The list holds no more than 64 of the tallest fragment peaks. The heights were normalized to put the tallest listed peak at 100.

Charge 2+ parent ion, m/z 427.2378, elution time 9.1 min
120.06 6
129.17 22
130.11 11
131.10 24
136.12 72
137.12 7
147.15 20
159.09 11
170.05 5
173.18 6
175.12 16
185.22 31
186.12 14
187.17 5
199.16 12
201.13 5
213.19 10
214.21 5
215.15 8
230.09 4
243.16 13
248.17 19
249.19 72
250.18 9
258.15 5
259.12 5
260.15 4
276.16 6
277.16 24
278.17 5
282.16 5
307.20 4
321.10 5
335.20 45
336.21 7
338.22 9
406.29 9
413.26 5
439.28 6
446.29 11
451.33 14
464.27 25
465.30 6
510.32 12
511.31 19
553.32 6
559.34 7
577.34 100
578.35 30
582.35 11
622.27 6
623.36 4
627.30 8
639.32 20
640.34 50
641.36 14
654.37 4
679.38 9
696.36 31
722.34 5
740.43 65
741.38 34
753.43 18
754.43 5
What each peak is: y1 at 147.15, y2 at 248.17, y3 at 335.20, y4 at 464.27, y5 at 577.34, y6 at 740.43, b2 at 277.16, y1-H2O at 129.17, y2-H2O at 230.09, y4-H2O at 446.29, y5-H2O at 559.34, y6-H2O at 722.34, a2 at 249.19, a6 at 679.38, imm. Y at 136.12, y4 isotope at 465.30, y5 isotope at 578.35, y6 isotope at 741.38
Peptide: IYLESTK (confidence 99%)
Mods: none | Calculated monoisotopic mass: 852.4593 Da | Error: +2.1 ppm | Matched intensity: 53% | Source protein: Citryl-CoA lyase (Nmar_1621, A9A639) | Residues whose order the peaks leave open: none

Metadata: Sample: Nitrosopumilus maritimus SCM1. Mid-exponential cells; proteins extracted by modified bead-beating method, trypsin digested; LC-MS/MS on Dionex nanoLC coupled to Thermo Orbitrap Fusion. Conditions of this sample: strain: SCM1; material: whole cells; medium: trace metal clean medium with 1 mM ammonia. For digestion, trypsin was used. Note that the instrument was Orbitrap Fusion. MS2 resolution: low (0.5 m/z tolerance).